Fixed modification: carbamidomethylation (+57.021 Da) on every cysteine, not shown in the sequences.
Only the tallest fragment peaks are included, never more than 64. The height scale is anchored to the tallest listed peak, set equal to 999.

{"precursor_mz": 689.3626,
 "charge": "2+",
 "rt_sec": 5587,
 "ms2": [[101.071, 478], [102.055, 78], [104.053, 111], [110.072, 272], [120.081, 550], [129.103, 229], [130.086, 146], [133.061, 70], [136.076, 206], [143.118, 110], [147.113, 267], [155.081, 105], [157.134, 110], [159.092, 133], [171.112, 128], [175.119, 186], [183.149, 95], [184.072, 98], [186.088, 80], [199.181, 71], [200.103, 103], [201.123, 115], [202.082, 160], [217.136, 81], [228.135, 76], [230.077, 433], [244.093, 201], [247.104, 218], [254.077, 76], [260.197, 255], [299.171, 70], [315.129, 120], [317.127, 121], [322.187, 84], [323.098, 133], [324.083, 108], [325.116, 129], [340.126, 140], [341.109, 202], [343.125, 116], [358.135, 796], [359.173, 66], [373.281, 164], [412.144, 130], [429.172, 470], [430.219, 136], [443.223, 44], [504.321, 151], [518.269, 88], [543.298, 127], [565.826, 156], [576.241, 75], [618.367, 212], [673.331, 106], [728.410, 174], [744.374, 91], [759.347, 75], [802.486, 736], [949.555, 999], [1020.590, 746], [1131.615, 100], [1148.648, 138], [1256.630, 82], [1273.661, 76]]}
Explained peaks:
147.113  y1
260.197  y2
373.281  y3
504.321  y4
618.367  y5
802.486  y7
949.555  y8
1020.590  y9
1148.648  y10
230.077  b2
358.135  b3
429.172  b4
576.241  b5
129.103  y1-18
130.086  y1-17
1131.615  y10-17
340.126  b3-18
341.109  b3-17
412.144  b4-17
202.082  a2
186.088  int AN
200.103  int QA
244.093  int DQ
299.171  int IAN
315.129  int DQA
317.127  int ANM
359.173  int NML
101.071  imm Q
104.053  imm M
120.081  imm F
Top hit: NDQAFIANMLLK, probability 99%
Mods: none
Molecular formula: C61H100N16O18S
Theoretical neutral mass: 1376.7122 Da
Backbone bonds with an ion: 9 of 11
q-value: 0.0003
Order not shown by the fragments: N1-D2, I6-A7

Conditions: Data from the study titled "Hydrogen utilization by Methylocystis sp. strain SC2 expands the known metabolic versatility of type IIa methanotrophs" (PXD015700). Taxonomy: Methylocystis hydrogenophila. Recorded for this sample: strain: SC2; material: cells. Digest: trypsin. MS used: Q Exactive.